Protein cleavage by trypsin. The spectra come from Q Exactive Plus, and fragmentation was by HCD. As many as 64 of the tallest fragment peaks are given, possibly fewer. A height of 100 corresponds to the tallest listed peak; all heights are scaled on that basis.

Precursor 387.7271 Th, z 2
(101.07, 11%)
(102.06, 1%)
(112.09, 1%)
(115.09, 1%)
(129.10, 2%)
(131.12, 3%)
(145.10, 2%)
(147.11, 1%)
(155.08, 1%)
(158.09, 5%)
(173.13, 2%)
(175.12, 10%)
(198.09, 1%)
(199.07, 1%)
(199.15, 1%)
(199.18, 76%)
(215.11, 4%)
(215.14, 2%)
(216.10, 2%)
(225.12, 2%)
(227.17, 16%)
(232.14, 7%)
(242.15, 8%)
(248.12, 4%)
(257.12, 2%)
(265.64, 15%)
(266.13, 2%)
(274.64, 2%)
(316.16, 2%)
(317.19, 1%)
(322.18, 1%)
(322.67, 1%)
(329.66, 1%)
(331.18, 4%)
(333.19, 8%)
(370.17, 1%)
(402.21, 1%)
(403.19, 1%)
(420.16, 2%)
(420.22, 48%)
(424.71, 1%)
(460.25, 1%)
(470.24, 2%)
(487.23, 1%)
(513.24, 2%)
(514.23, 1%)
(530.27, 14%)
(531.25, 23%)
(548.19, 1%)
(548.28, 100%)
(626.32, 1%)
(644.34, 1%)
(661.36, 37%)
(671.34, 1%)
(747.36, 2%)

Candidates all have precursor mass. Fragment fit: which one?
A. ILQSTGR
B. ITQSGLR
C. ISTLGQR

(A)

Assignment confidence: 0.99
Annotated peaks:
* 101.07 = Q immonium
* 112.09 = R-NH3 immonium
* 158.09 = y_1-NH3
* 175.12 = y_1
* 198.09 = int QS-H2O
* 199.18 = a_2
* 215.11 = y_2-NH3
* 216.10 = int QS
* 227.17 = b_2
* 232.14 = y_2
* 242.15 = int LQ
* 265.64 = y_5-H2O²⁺
* 274.64 = y_5²⁺
* 316.16 = y_3-NH3
* 322.18 = y_6-H2O²⁺
* 322.67 = y_6-NH3²⁺
* 331.18 = y_6²⁺
* 333.19 = y_3
* 402.21 = y_4-H2O
* 403.19 = y_4-NH3
* 420.22 = y_4
* 530.27 = y_5-H2O
* 531.25 = y_5-NH3
* 548.28 = y_5
* 644.34 = y_6-NH3
* 661.36 = y_6